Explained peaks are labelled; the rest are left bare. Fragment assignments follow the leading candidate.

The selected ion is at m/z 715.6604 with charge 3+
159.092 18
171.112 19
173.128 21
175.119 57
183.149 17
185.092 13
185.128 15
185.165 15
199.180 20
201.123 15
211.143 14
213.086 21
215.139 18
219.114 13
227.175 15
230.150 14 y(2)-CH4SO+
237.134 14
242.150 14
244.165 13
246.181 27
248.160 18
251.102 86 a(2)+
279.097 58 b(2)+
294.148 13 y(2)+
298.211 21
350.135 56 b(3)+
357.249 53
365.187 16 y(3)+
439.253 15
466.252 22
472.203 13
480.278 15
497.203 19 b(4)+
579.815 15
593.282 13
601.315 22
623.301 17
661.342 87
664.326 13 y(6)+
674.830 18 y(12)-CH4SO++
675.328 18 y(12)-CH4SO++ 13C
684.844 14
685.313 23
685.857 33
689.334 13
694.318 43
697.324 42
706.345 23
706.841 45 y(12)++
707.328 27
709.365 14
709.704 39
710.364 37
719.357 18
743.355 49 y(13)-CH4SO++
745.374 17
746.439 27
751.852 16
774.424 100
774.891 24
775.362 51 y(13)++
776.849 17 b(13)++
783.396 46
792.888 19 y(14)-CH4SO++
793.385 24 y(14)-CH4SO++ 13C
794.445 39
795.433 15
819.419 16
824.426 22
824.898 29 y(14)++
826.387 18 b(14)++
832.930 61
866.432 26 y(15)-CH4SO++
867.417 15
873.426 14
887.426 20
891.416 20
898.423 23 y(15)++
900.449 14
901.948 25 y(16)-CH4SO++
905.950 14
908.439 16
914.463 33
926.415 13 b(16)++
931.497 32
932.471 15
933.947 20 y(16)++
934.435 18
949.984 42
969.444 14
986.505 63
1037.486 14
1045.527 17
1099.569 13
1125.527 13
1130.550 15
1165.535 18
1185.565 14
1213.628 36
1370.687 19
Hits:
  DYAFVHFSNREDAVEAM[Oxidation]K, 0.99
Calculated mass: 2143.9633 Da
Explained intensity: 26%
Backbone bonds with an ion: 10 of 17
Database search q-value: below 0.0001
Protein: APOBEC1 complementation factor (A1cf, Q5YD48)
Position in protein: 267-284
Precursor neutral mass: 2143.959 Da
Likely co-fragmented peptide: RFTAQGLPDLNHSQVYAVK [z=3] - y(2)+ 246.181, b(6)+ 661.342, b(7)+ 774.424, y(7)+ 794.445, y(8)+ 931.497, b(9)+ 986.505, b(11)+ 1213.628

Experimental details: Organism of origin: Mus musculus. Sample conditions: strain: C57BL/6; material: jejunum enterocytes. Proteins were proteolysed with trypsin. Fragmentation technique: HCD.